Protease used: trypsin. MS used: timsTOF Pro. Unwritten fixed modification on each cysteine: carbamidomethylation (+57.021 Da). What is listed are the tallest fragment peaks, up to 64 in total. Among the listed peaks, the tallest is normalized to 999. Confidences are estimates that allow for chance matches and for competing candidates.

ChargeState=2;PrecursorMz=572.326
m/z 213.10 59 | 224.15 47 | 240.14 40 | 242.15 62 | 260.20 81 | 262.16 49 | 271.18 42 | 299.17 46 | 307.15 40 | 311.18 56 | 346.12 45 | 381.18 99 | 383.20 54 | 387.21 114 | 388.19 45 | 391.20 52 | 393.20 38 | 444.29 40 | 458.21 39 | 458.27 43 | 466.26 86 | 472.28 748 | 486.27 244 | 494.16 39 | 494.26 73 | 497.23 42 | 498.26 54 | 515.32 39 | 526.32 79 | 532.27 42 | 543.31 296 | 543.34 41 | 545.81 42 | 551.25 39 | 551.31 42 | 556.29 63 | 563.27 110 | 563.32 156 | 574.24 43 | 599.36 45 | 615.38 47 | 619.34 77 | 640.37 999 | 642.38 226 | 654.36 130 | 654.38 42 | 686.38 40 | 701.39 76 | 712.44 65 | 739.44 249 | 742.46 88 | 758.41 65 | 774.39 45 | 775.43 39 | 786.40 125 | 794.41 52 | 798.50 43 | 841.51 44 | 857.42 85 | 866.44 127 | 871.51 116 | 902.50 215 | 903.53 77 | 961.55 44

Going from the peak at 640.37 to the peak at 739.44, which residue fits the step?
The spacing comes out at 99.07. That corresponds to valine (V), residue mass 99.07.

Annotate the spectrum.
y4 = 472.28 | y5 = 543.31 | y6 = 640.37 | y7 = 739.44 | y8 = 902.50 | b2 = 242.15 | b3-H2O = 387.21 | b3-NH3 = 388.19 | b4-H2O = 486.27 | b6-H2O = 654.36 | b8-H2O = 866.44 | p-H2O^2+ = 563.32 | internal-PAPD = 381.18 | internal-PAPDI = 494.26

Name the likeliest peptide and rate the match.
QIYVPAPDIK
P(correct): 99%
Other possibilities: nothing close

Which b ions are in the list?
b2.

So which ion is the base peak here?
The ion y6 accounts for m/z 640.37: the last 6 residues (PAPDIK), charge 1+.